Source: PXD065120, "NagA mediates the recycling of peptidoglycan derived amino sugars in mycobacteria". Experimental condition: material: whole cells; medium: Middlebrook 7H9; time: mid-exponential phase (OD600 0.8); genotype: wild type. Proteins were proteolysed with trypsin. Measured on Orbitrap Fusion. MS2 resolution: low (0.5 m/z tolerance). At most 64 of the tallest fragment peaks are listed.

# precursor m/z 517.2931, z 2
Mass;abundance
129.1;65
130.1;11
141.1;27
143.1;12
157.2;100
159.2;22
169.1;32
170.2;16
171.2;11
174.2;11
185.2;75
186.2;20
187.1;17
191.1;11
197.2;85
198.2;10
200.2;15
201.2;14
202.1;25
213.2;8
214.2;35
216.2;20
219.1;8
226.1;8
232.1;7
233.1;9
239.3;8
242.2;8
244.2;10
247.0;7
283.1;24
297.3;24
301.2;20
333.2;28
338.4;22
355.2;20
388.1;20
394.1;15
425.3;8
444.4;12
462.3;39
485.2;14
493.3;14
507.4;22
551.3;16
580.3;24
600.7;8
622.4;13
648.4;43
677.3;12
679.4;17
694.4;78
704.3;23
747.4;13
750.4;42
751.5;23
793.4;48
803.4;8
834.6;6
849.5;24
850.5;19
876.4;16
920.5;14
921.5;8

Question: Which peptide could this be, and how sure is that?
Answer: IAVAQYNVR, very strong, 99%

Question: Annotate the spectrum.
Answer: {"388.1": "y3 +NVR", "551.3": "y4 +Y", "679.4": "y5 +Q", "750.4": "y6 +A", "849.5": "y7 +V", "425.3": "y7++", "920.5": "y8 +A", "185.2": "b2 +IA", "355.2": "b4 +VA", "157.2": "a2", "751.5": "y6 iso1", "921.5": "y8 iso1"}

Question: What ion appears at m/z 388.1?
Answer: The annotation at m/z 388.1 is y3, which stands for the last 3 residues (NVR), charge 1+.

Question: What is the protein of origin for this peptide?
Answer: thioredoxin-dependent peroxiredoxin (MSMEG_4753, A0R1H3), residues 135 to 143.

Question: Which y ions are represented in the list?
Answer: y3, y4, y5, y6, y7 and y8.